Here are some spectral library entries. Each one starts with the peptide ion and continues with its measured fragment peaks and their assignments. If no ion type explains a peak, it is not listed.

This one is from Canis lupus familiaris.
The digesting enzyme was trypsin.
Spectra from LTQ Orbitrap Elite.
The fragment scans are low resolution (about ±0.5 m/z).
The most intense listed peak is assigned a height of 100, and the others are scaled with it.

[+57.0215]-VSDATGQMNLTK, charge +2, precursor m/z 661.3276
359.17	17	b3
430.15	28	b4
513.34	21	b5-H2O
531.24	16	b5
570.30	13	b6-H2O
588.31	15	b6
606.37	26	y5
652.01	98	prec-H2O²⁺
734.41	13	y6
791.40	100	y7
792.28	15	y7 13C
892.49	78	y8
893.55	19	y8 13C
963.39	26	y9
1078.54	69	y10
1079.56	21	y10 13C
1165.58	28	y11
1175.55	13	b11
Match probability: 85%

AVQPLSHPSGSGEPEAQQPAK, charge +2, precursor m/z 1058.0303
596.45	6	b6
642.35	8	y6
715.38	13	b7-H2O
733.47	20	b7
868.51	26	y8
899.51	8	b9-H2O
900.54	21	b9-NH3
908.92	51	y18²⁺
979.49	6	y9-H2O
1013.68	7	y20-H2O²⁺
1198.72	12	y12
1247.70	21	b13
1285.59	5	y13
1365.66	9	y14-NH3
1382.72	100	y14
1473.87	8	b15
1519.67	18	y15
1606.83	7	y16
1672.71	10	b17
1800.78	25	b18
1816.94	6	y18
Match probability: 99%